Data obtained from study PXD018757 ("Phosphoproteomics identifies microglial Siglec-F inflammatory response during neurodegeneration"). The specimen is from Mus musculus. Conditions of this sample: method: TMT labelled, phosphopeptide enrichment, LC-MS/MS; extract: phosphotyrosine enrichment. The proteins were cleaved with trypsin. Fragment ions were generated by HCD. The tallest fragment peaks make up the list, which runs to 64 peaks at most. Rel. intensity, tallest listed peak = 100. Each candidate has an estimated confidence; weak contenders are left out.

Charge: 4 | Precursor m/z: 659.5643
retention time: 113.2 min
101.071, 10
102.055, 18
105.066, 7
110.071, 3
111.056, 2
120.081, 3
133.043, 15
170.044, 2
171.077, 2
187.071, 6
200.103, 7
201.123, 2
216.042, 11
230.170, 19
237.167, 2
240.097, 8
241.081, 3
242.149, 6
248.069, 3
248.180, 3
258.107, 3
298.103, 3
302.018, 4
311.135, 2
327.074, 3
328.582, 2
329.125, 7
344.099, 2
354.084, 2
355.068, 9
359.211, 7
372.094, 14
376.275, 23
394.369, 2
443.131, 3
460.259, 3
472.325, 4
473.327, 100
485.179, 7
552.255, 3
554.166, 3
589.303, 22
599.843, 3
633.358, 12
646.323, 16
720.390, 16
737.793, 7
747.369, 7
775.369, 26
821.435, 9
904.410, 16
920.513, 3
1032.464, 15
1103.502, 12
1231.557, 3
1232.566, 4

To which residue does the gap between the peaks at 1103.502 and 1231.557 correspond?
The residue matching the gap of 128.055 is glutamine (Q), residue mass 128.059.

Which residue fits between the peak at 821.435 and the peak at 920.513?
With a residue mass of 99.068, valine (V) matches the gap of 99.078.

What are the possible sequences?
[TMT6plex]-ETEGEEQAQY[Phospho]LQVTSC[Carbamidomethyl]PK[TMT6plex]
Est. probability: 0.99

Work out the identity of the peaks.
101.071 is immonium Q, 102.055 is immonium E, 133.043 is immonium C(cam), 187.071 is internal EG, 200.103 is internal QA, 201.123 is internal VT, 216.042 is immonium Y(ph), 230.170 is tag ion, 237.167 is y2++, 240.097 is internal EQ-H2O, 242.149 is internal LQ, 248.069 is internal SC[Carbamidomethyl], 258.107 is internal EQ, 344.099 is internal QY[Phospho]-CO, 359.211 is b1, 372.094 is internal QY[Phospho], 376.275 is y1, 443.131 is internal AQY[Phospho], 460.259 is b2, 473.327 is y2, 485.179 is internal QY[Phospho]L, 589.303 is b3, 633.358 is y3, 646.323 is b4, 720.390 is y4, 747.369 is a5, 775.369 is b5, 821.435 is y5, 904.410 is b6, 920.513 is y6, 1032.464 is b7, 1103.502 is b8, 1231.557 is b9, 1232.566 is b9 13C

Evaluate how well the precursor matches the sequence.
Calculated m/z 659.5645 implies an error of -0.3 ppm.

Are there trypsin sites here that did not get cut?
There are none.